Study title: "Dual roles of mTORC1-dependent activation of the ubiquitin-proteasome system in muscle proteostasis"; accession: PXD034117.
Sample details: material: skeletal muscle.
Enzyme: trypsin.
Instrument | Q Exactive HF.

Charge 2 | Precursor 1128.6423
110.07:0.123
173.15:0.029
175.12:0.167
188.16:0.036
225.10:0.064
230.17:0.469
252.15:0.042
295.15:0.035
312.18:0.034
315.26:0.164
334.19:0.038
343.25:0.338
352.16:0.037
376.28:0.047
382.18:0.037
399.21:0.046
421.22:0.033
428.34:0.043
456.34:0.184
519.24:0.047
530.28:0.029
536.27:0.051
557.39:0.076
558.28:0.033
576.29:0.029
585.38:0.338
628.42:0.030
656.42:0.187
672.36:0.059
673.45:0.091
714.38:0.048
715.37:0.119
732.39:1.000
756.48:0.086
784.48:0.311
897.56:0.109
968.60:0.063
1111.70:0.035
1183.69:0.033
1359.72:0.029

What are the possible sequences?
[TMT6plex]-LLEAQIATGGIIDPVHSHR
Confidence in the match: 0.99

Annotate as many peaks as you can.
732.39 is y6, 230.17 is cleaved tag, 343.25 is b1, 585.38 is b3, 784.48 is b5, 656.42 is b4, 456.34 is b2, 175.12 is y1, 315.26 is a1, 110.07 is imm. H, 715.37 is y6-NH3, 897.56 is b6, 756.48 is a5, 557.39 is a3, 225.10 is HS internal, 968.60 is b7, 536.27 is y4, 714.38 is y6-H2O, 519.24 is y4-NH3, 399.21 is y3, 428.34 is a2, 334.19 is PVH internal, 382.18 is y3-NH3, 295.15 is y2-NH3, 312.18 is y2, 421.22 is PVHS internal, 558.28 is PVHSH internal, 1183.69 is b10, 628.42 is a4, 1359.72 is y13

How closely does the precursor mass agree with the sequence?
We calculate m/z 1128.6367, so the error is +4.9 ppm.

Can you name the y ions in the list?
y1, y2, y3, y4, y6 and y13.

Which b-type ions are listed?
b1, b2, b3, b4, b5, b6, b7 and b10.